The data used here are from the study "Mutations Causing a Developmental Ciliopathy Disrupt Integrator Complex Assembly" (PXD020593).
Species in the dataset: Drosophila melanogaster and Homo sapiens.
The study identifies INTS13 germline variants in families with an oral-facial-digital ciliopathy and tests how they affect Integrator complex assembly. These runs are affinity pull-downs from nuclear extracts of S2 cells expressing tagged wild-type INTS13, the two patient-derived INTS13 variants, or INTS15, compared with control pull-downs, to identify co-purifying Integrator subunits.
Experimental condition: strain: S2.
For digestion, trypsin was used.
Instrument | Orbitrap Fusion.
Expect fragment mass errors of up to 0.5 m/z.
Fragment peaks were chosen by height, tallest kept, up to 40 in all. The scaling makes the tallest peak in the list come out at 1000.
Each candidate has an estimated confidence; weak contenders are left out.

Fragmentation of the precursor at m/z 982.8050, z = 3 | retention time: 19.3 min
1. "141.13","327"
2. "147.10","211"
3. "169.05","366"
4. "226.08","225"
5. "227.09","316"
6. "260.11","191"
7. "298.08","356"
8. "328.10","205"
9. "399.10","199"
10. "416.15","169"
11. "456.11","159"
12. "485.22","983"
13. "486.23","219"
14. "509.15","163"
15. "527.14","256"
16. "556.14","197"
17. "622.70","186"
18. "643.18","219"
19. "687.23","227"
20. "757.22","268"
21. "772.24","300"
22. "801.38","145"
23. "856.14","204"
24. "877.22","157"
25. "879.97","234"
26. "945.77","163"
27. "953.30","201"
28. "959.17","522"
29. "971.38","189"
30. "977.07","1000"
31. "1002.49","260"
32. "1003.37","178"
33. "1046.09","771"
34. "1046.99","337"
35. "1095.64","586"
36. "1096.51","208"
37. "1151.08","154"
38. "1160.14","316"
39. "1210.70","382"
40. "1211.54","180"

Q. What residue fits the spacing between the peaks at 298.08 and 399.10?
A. For a gap of 101.02, the match is threonine (T), with residue mass 101.05.

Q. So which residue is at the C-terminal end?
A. Lysine, i.e. K.

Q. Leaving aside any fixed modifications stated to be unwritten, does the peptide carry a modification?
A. Nope.

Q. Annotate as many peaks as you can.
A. 147.10 -> y1 +K; 260.11 -> y2 +I; 485.22 -> y4 +PQ; 556.14 -> y5 +A; 643.18 -> y6 +S; 772.24 -> y7 +E; 622.70 -> y11(2+); 687.23 -> y12(2+) +E; 879.97 -> y16(2+); 945.77 -> y17(2+) +M; 1002.49 -> y18(2+) +N; 1046.09 -> y19(2+) +S; 1095.64 -> y20(2+) +V; 1160.14 -> y21(2+) +E; 1210.70 -> y22(2+) +T; 959.17 -> y26(3+); 169.05 -> b2 +AP; 298.08 -> b3 +E; 399.10 -> b4 +T; 527.14 -> b5 +Q; 757.22 -> b7 +TE; 1151.08 -> y21-H2O(2+); 509.15 -> b5-H2O; 141.13 -> a2; 801.38 -> y14(2+) or y22-H2O(3+); 977.07 -> parent-H2O(3+); 486.23 -> y4 isotope

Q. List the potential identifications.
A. APETQTEVSNMSANIETENKESAPQIK
Confidence in the match: very strong

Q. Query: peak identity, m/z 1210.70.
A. At m/z 1210.70: y22(2+), corresponding to the last 22 residues (TEVSNMSANIETENKESAPQIK), charge 2+.

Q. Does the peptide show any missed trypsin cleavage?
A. It contains 1, located after K20.

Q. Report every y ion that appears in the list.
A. y1, y2, y4, y5, y6, y7, y11, y12, y16, y17, y18, y19, y20, y21, y22 and y26.

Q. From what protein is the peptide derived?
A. Coilin (coil, A1Z7A8, Drosophila melanogaster), residues 166 to 192.